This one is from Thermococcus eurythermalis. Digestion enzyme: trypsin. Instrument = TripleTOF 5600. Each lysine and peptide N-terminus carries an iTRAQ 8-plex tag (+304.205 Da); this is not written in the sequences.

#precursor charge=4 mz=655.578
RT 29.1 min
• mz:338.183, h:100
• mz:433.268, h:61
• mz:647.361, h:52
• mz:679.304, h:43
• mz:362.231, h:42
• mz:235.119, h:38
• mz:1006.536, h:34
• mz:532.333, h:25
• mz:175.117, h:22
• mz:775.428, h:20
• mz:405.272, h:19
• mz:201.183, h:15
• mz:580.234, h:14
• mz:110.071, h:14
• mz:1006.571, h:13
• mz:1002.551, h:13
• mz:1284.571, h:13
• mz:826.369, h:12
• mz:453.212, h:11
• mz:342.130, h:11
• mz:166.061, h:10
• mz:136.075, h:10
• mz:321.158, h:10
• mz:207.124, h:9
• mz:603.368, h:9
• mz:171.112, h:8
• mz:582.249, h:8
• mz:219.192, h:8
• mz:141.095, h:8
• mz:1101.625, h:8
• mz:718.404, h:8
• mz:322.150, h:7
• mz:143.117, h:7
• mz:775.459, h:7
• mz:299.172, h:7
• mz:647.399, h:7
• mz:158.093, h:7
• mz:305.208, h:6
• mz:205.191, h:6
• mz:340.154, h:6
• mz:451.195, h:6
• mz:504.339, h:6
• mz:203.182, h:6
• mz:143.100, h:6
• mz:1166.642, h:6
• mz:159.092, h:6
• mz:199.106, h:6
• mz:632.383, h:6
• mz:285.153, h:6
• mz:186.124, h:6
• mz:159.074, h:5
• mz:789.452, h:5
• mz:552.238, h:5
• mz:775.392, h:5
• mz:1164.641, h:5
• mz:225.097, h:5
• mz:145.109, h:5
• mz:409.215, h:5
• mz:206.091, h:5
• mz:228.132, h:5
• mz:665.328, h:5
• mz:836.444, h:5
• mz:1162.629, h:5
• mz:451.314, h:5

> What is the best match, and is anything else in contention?
GAVDAGLNVPHSEEIFPEDYR (0.99)

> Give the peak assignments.
* 175.117 = y1
* 338.183 = y2
* 453.212 = y3
* 582.249 = y4
* 679.304 = y5
* 340.154 = y5^2
* 826.369 = y6
* 1284.571 = y10
* 362.231 = b1
* 433.268 = b2
* 532.333 = b3
* 647.361 = b4
* 718.404 = b5
* 775.428 = b6
* 1002.551 = b8
* 1101.625 = b9
* 158.093 = y1-NH3
* 321.158 = y2-NH3
* 405.272 = a2
* 504.339 = a3
* 143.117 = internal-AV-CO
* 171.112 = internal-AV
* 207.124 = internal-PH-CO
* 225.097 = internal-HS
* 228.132 = internal-LN
* 235.119 = internal-PH
* 285.153 = internal-GLN
* 322.150 = internal-PHS
* 342.130 = internal-PED
* 451.195 = internal-PHSE
* 580.234 = internal-PHSEE
* 110.071 = immonium H
* 136.075 = immonium Y

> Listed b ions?
b1, b2, b3, b4, b5, b6, b8 and b9.

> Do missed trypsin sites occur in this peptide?
No missed sites.

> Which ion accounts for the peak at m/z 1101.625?
The ion at m/z 1101.625 is b9, corresponding to the first 9 residues (GAVDAGLNV), charge 1+.